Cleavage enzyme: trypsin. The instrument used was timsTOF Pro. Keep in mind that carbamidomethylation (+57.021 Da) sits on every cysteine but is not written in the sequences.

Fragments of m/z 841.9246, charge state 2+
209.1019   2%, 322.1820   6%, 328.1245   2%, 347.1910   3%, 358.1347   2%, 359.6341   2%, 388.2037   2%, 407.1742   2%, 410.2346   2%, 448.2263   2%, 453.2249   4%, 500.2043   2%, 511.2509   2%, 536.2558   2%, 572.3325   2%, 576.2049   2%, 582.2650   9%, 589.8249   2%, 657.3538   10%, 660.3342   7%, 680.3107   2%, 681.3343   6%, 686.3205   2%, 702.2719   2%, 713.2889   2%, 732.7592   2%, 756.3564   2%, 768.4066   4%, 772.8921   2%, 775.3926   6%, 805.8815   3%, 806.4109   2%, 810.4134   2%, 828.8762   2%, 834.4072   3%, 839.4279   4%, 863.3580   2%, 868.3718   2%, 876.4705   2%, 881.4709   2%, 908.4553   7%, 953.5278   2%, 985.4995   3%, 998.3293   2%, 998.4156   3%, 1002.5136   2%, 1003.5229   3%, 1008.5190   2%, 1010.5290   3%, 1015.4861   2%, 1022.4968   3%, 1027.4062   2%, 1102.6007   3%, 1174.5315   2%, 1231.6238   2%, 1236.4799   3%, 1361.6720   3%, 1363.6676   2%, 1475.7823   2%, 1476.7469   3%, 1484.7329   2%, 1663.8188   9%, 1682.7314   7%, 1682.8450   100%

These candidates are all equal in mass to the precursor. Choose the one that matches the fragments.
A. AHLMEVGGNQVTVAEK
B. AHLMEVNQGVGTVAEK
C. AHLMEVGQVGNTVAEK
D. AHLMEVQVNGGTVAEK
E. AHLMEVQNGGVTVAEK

It is D, AHLMEVQVNGGTVAEK. Compare the matched b and y ions: 9 for A, 9 for B, 10 for C, 13 for D and 9 for E.

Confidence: high, 99%
Fragment assignments:
- 347.19: y3 +AEK
- 775.39: y8
- 388.20: y8(2+)
- 1002.51: y10 +QV
- 1361.67: y13 +MEV
- 806.41: y15(2+) +HL
- 209.10: b2 +AH
- 322.18: b3 +L
- 453.22: b4 +M
- 582.27: b5 +E
- 681.33: b6 +V
- 908.46: b8 +QV
- 1022.50: b9 +N
- 985.50: y10-17
- 660.33: b13-17(2+)
- 1682.85: p